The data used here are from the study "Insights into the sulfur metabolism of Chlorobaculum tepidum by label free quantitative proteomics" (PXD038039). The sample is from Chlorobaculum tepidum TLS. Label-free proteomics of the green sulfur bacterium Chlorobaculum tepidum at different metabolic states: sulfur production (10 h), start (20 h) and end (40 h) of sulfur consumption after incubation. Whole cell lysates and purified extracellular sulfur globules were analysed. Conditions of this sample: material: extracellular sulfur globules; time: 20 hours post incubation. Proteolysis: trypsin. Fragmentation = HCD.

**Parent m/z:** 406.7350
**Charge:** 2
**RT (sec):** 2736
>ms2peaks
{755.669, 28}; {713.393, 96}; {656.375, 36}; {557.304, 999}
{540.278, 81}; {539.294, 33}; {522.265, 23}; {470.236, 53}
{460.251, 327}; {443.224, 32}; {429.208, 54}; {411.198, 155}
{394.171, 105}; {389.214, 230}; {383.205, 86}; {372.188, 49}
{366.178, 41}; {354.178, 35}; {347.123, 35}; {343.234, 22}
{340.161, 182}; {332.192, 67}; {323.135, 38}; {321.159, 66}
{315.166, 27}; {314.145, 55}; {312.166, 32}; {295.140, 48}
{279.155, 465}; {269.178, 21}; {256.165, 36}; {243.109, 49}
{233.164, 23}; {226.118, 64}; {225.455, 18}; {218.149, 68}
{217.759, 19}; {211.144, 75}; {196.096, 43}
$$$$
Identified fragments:
218.149 → y2
226.118 → int PAG
243.109 → int AGN
256.165 → b3
279.155 → y6++
314.145 → int AGNA
315.166 → y3-NH3
332.192 → y3
340.161 → int PAGN
372.188 → y4-NH3
389.214 → y4
411.198 → int PAGNA
443.224 → y5-NH3
460.251 → y5
540.278 → y6-NH3
557.304 → y6
656.375 → y7
713.393 → y8
Top candidate: VGVPAGNAK
Assignment confidence: 99%
PTMs: none; Formula: C35H61N11O11; Monoisotopic mass: 811.4552 Da; Precursor mass error: +0.3 ppm; Matched intensity: 77%; Backbone bonds with an ion: 7 of 8; From protein: Uncharacterized protein (CT1804, Q8KBI3); Termini: one end was not made by the enzyme